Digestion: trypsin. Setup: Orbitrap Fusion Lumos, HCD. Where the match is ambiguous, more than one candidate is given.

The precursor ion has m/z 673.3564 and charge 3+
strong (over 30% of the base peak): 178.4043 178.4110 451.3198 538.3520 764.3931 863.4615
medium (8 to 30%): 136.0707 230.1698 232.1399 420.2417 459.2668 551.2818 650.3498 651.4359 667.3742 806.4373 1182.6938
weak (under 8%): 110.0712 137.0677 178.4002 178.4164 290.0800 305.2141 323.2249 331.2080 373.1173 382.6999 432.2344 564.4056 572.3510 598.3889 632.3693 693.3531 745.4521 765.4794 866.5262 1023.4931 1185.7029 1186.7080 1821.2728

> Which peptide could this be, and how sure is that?
1. [TMTpro]-DMVNVC[Carbamidomethyl]ETNLSK[TMTpro] - 99%

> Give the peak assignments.
538.35 y2
764.39 b4
451.32 y1
863.46 b5
650.35 b3
551.28 b2
651.44 y3
420.24 b1
290.08 internal-C[Carbamidomethyl]E
1023.49 b6
305.21 intact tag
765.48 y4
866.53 y5